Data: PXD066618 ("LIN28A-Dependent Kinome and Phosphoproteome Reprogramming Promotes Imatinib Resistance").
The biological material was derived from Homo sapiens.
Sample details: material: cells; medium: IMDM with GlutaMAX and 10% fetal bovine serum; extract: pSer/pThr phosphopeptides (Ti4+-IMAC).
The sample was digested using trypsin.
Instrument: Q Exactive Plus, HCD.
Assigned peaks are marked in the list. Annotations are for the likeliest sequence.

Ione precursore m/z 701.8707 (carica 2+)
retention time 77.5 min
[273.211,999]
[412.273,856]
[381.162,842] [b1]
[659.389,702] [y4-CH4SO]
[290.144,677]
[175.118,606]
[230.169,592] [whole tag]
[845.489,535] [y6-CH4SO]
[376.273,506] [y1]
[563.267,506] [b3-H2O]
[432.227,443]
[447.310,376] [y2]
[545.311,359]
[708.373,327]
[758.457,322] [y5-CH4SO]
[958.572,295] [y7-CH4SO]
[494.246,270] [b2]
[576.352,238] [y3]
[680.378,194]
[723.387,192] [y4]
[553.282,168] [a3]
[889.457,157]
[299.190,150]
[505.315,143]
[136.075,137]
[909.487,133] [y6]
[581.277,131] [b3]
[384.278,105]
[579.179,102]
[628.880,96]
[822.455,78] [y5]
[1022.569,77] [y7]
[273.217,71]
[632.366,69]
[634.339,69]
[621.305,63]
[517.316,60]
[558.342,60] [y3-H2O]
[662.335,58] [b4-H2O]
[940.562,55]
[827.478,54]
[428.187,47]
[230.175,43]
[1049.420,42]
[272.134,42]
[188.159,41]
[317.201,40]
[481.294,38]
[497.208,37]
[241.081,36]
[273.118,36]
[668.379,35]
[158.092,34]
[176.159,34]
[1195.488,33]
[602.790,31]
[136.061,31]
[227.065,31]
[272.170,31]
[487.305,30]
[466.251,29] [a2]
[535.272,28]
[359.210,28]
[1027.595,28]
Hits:
1) (+229.16)-C(+47.98)LSVM(+15.99)EAK(+229.16) (high)
PTMs: a TMT 6/10/11-plex tag on the N-terminus, trioxidation on C1, oxidation on M5 and a TMT 6/10/11-plex tag on K8
Calculated monoisotopic mass: 1401.7249 Da
Mass error: +1.4 ppm
Bonds covered: 7 of 7
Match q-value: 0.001
Protein match: Alanine--tRNA ligase, cytoplasmic (AARS1, P49588)
Position in protein: 773-780
Precursor neutral mass: 1401.727 Da